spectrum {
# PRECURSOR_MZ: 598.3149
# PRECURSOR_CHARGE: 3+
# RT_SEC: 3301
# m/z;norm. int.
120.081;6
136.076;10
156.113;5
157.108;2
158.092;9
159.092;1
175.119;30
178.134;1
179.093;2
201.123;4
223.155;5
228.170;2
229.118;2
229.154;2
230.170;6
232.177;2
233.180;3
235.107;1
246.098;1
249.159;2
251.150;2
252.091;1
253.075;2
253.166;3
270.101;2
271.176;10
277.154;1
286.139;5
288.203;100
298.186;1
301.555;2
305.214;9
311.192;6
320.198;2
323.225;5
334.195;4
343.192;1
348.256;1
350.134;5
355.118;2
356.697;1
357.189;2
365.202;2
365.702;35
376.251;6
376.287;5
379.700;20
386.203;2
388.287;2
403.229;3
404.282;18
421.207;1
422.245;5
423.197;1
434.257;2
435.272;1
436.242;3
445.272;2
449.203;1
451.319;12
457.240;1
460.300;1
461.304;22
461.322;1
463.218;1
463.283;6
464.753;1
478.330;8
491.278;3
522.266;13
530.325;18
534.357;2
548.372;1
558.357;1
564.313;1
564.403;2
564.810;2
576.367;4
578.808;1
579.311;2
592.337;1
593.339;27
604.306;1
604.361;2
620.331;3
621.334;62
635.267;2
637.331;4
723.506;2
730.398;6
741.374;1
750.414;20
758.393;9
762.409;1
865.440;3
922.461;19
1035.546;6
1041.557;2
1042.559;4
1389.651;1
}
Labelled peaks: 175.119 (y_1); 288.203 (y_2); 403.229 (y_3); 637.331 (y_5); 750.414 (y_6); 865.440 (y_7); 922.461 (y_8); 1035.546 (y_9); 1389.651 (y_12); 404.282 (b_1); 461.304 (b_2); 621.334 (b_3); 758.393 (b_4); 379.700 (b_4 2+); 436.242 (b_5 2+); 464.753 (b_6 2+); 522.266 (b_7 2+); 578.808 (b_8 2+); 157.108 (y_1-H2O); 158.092 (y_1-NH3); 271.176 (y_2-NH3); 386.203 (y_3-NH3); 457.240 (y_4-NH3); 376.287 (a_1); 593.339 (a_3); 730.398 (a_4); 201.123 (int(DL-CO)); 223.155 (int(HI-CO)); 229.118 (int(DL)); 235.107 (int(YA)); 249.159 (int(LY-CO)); 251.150 (int(HI)); 277.154 (int(LY)); 286.139 (int(IGD)); 350.134 (int(YAD)); 355.118 (int(GC(cam)H)); 423.197 (int(HIGD)); 449.203 (int(GDLY)); 463.218 (int(DLYA)); 136.076 (immonium Y); 305.214 (whole tag); 579.311 (b_8 2+ iso1)
Suggested sequence: (tmtpro)-VGC(cam)HIGDLYADLR, probability 99%
Monoisotopic mass: 1791.9262 Da
Precursor error: -1.9 ppm
Precursor neutral mass: 1791.923 Da

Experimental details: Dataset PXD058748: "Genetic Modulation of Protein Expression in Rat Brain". Source organism: Rattus norvegicus. Experimental condition: material: whole brain. Protein cleavage by trypsin. These are HCD spectra acquired on Orbitrap Fusion.